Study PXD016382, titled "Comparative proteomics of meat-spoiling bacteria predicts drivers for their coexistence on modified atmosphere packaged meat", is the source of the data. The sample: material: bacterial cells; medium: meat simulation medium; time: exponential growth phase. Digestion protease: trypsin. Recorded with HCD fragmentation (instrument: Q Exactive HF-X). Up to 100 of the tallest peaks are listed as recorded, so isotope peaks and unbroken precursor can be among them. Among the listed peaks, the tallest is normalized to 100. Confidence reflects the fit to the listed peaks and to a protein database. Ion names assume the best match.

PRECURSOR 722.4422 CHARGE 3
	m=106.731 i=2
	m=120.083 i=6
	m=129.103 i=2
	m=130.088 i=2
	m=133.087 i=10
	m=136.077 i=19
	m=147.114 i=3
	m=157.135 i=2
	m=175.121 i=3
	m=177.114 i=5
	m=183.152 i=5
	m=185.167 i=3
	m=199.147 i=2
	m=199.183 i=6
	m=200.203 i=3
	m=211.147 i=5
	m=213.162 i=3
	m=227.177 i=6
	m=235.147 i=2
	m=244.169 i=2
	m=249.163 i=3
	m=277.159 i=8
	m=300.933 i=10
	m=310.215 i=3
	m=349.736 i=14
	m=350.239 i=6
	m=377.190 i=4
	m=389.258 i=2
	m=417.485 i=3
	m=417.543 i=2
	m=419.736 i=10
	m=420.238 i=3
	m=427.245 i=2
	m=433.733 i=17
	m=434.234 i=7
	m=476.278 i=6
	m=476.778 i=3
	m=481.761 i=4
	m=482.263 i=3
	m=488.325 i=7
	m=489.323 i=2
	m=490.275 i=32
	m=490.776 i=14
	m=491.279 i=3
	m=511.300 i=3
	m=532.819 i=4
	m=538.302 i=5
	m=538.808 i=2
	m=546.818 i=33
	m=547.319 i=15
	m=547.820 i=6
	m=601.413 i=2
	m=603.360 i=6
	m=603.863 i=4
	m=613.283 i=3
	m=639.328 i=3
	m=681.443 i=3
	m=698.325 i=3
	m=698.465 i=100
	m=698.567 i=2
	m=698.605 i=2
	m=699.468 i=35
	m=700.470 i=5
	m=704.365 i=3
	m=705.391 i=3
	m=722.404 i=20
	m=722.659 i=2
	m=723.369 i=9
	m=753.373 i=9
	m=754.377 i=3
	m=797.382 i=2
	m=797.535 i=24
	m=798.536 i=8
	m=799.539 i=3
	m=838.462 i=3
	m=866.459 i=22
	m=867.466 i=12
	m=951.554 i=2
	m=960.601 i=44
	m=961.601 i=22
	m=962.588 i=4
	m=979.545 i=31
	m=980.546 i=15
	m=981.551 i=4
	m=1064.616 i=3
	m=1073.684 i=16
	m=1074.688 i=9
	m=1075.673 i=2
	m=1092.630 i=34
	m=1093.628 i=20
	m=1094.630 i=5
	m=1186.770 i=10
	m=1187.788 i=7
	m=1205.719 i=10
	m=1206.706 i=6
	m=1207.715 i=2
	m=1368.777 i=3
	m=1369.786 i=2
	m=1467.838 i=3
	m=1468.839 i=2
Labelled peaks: 175.121 = y1+ +R | 389.258 = y3+ +LT | 488.325 = y4+ +V | 601.413 = y5+ +I | 698.465 = y6+ +P | 349.736 = y6++ | 797.535 = y7+ +V | 960.601 = y8+ +Y | 1073.684 = y9+ +I | 1186.770 = y10+ +L | 427.245 = b4+ | 639.328 = b6+ +PD | 753.373 = b7+ +N | 377.190 = b7++ | 866.459 = b8+ +I | 433.733 = b8++ | 979.545 = b9+ +L | 490.275 = b9++ | 1092.630 = b10+ +L | 546.818 = b10++ | 1205.719 = b11+ +I | 603.360 = b11++ | 1368.777 = b12+ +Y | 1467.838 = b13+ +V | 681.443 = y6-NH3+ | 481.761 = b9-NH3++ | 538.302 = b10-NH3++ | 838.462 = a8+ | 951.554 = a9+ | 183.152 = int PI-CO | 185.167 = int IV-CO | 199.183 = int IL-CO | 211.147 = int PI | 213.162 = int IV | 227.177 = int IL | 249.163 = int IY-CO | 277.159 = int IY | 310.215 = int VPI | 136.077 = imm Y | 350.239 = y6++ isotope | 434.234 = b8++ isotope | 482.263 = b9-NH3++ isotope | 490.776 = b9++ isotope | 491.279 = b9++ 2nd isotope | 538.808 = b10-NH3++ isotope | 547.319 = b10++ isotope | 547.820 = b10++ 2nd isotope | 603.863 = b11++ isotope | 699.468 = y6+ isotope | 700.470 = y6+ 2nd isotope | 754.377 = b7+ isotope | 798.536 = y7+ isotope | 799.539 = y7+ 2nd isotope | 867.466 = b8+ isotope | 961.601 = y8+ isotope | 980.546 = b9+ isotope | 981.551 = b9+ 2nd isotope | 1074.688 = y9+ isotope | 1093.628 = b10+ isotope | 1094.630 = b10+ 2nd isotope | 1369.786 = b12+ isotope | 1468.839 = b13+ isotope
Top hit: AAQRPDNILLIYVPIVLTR, secure
Mods: none
Formula: C100H169N27O26
Calculated mass: 2164.2732 Da
Share of listed intensity explained: 82%
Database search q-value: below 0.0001